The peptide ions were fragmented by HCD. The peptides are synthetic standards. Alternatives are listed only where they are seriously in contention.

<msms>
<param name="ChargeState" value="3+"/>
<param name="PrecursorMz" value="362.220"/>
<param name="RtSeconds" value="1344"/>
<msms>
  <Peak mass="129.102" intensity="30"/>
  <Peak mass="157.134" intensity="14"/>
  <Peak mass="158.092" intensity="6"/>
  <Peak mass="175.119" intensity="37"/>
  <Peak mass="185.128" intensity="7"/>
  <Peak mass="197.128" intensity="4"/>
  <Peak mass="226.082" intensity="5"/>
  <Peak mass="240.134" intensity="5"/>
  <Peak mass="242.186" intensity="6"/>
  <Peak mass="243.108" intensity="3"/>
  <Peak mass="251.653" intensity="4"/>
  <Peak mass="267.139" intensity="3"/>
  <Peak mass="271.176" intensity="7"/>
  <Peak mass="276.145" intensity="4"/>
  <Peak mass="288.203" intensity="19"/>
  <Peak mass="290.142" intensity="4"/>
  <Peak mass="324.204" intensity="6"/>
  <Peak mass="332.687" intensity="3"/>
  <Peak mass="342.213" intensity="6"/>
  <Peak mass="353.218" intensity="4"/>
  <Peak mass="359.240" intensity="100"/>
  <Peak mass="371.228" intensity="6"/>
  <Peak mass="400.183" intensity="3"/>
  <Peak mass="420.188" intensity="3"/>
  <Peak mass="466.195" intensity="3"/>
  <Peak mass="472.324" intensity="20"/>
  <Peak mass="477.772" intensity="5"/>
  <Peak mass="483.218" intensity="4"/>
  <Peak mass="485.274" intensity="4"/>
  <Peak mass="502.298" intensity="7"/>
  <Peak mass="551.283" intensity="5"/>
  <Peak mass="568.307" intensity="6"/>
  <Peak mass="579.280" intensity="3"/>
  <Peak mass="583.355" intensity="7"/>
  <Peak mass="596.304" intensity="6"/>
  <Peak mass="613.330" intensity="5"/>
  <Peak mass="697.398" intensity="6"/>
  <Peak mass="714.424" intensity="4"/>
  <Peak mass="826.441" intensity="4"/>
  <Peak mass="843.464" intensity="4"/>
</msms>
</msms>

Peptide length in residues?
Length: 9 residues.

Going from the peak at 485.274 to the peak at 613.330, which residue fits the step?
The two peaks differ by 128.056; this matches glutamine (Q), residue mass 128.059.

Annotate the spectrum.
y1 +R (175.119), y2 +I (288.203), y3 +A (359.240), y4 +I (472.324), y6 +NQ (714.424), y7 +E (843.464), b2 +LK (242.186), b3 +E (371.228), b4 +N (485.274), b5 +Q (613.330), y1-NH3 (158.092), y2-NH3 (271.176), y3-NH3 (342.213), y5-NH3 (583.355), y6-NH3 (697.398), y7-NH3 (826.441), y8-NH3(2+) (477.772), b3-H2O (353.218), b5-NH3 (596.304), internal-IA-CO (157.134), internal-IA (185.128), internal-NQ (243.108)

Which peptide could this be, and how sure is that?
LKENQIAIR
Probability correct: 0.98

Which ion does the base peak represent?
mz=359.240; ion=y3; description=the last 3 residues (AIR), charge 1+